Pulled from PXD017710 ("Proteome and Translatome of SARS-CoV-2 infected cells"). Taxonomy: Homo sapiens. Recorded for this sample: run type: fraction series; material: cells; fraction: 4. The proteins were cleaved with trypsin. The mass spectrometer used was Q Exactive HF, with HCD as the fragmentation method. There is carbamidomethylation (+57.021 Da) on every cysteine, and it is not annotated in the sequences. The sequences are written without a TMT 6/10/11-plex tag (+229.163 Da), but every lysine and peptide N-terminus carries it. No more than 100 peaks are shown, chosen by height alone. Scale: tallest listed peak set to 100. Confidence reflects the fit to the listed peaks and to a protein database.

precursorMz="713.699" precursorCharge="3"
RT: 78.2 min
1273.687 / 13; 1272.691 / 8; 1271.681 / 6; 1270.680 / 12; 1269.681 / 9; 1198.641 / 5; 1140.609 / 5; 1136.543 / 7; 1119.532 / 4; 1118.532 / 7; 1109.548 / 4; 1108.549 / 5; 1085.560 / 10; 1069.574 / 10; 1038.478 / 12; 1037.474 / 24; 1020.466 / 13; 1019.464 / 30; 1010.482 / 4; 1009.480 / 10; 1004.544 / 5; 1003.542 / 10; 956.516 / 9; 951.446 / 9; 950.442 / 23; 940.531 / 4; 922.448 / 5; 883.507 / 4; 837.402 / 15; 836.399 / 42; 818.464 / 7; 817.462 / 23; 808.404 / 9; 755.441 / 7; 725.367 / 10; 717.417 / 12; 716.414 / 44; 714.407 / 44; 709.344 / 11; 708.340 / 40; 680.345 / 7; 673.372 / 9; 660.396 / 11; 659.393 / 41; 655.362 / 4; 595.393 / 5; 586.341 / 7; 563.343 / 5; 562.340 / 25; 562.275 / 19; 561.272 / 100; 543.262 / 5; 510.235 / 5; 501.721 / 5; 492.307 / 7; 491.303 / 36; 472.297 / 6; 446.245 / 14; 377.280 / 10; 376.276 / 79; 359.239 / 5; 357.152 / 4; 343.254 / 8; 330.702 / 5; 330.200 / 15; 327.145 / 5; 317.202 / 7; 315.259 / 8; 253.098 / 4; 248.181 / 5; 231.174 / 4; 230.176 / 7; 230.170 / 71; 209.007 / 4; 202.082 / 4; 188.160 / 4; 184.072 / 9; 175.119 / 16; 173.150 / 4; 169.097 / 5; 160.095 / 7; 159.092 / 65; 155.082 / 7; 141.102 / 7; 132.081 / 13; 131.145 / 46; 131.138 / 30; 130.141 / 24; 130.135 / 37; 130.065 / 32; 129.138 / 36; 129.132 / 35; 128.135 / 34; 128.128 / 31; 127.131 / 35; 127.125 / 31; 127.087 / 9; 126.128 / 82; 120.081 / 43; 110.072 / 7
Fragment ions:
376.276: y1+ +K
491.303: y2+ +D
562.340: y3+ +A
659.393: y4+ +P
330.200: y4++
716.414: y5+ +G
817.462: y6+ +T
1003.542: y7+ +W
317.202: b1+ +S
446.245: b2+ +E
561.272: b3+ +D
708.340: b4+ +F
836.399: b5+ +Q
950.442: b6+ +N
1037.474: b7+ +S
1136.543: b8+ +V
543.262: b3-H2O+
1019.464: b7-H2O+
1118.532: b8-H2O+
680.345: a4+
808.404: a5+
922.448: a6+
1009.480: a7+
1108.549: a8+
127.087: internal GP-CO
141.102: internal PA-CO
155.082: internal GP
169.097: internal PA
184.072: internal NS-H2O
202.082: internal NS
120.081: immonium F
159.092: immonium W
230.170: whole tag
126.128: reporter ion
127.125: reporter ion
127.131: reporter ion
128.128: reporter ion
128.135: reporter ion
129.132: reporter ion
129.138: reporter ion
130.135: reporter ion
130.141: reporter ion
131.138: reporter ion
131.145: reporter ion
160.095: immonium W iso1
231.174: whole tag iso1
330.702: y4++ iso1
377.280: y1+ iso1
492.307: y2+ iso1
562.275: b3+ iso1
563.343: y3+ iso1
660.396: y4+ iso1
709.344: b4+ iso1
717.417: y5+ iso1
818.464: y6+ iso1
837.402: b5+ iso1
951.446: b6+ iso1
1004.544: y7+ iso1
1010.482: a7+ iso1
1020.466: b7-H2O+ iso1
1038.478: b7+ iso1
1109.548: a8+ iso1
1119.532: b8-H2O+ iso1
Best candidate: SEDFQNSVWTGPADK (confidence 99%)
Chemical formula: C89[13C]8H145N21[15N]2O31
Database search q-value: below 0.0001
Observed mass: 2138.075 Da
Apparently also in the isolation window: LENSPLGEALR (2+), giving y1+ 175.119, y3+ 359.239, b2+ 472.297, b3+ 586.341, b4+ 673.372, y7+ 755.441, b6+ 883.507, b7+ 940.531, y9+ 956.516, b8+ 1069.574, y10+ 1085.560, b9+ 1140.609